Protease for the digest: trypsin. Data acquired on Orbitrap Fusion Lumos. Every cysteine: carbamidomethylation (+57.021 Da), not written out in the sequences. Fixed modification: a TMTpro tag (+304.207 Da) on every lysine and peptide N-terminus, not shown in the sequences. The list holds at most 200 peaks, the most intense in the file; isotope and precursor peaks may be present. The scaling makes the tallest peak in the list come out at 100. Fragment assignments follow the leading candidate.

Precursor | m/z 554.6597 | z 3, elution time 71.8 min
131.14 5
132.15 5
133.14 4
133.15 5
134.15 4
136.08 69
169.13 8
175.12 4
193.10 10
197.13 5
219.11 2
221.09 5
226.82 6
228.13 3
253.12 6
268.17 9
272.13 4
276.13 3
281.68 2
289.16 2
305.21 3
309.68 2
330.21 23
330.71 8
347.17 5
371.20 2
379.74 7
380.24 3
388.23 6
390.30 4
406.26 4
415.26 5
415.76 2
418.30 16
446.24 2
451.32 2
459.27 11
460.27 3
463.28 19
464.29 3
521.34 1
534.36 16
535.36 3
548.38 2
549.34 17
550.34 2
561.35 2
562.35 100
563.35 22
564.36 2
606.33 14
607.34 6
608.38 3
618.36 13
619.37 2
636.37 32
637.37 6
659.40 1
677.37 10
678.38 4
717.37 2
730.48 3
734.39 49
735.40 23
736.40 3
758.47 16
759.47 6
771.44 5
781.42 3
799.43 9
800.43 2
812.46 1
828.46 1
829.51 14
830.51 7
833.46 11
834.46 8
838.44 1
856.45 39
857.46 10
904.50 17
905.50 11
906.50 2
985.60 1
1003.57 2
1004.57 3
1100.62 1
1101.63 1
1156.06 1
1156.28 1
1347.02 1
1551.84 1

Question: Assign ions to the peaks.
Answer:
131.14: reporter
132.15: reporter
133.14: reporter
133.15: reporter
134.15: reporter
169.13: internal-VP-CO
175.12: y1
197.13: internal-VP
219.11: internal-AF
228.13: internal-AVG
268.17: internal-PVA
272.13: y2-NH3
276.13: internal-GAF
289.16: y2
305.21: tag ion
347.17: internal-GAFA
371.20: y3-NH3
388.23: y3
406.26: b1
459.27: y4
460.27: y4 isotope
463.28: b2
464.29: b2 isotope
534.36: a3
535.36: a3 isotope
562.35: b3
563.35: b3 isotope
564.36: b3 2nd isotope
606.33: y5
607.34: y5 isotope
659.40: b4
677.37: y6
678.38: y6 isotope
717.37: y7-NH3
730.48: a5
734.39: y7
735.40: y7 isotope
736.40: y7 2nd isotope
758.47: b5
759.47: b5 isotope
829.51: b6
830.51: b6 isotope
833.46: y8
834.46: y8 isotope
904.50: y9
905.50: y9 isotope
906.50: y9 2nd isotope
985.60: b8
1003.57: y10
1004.57: y10 isotope
1100.62: y11
1101.63: y11 isotope

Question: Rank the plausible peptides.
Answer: TGVPVAVGAFAVNR (prob. 0.99)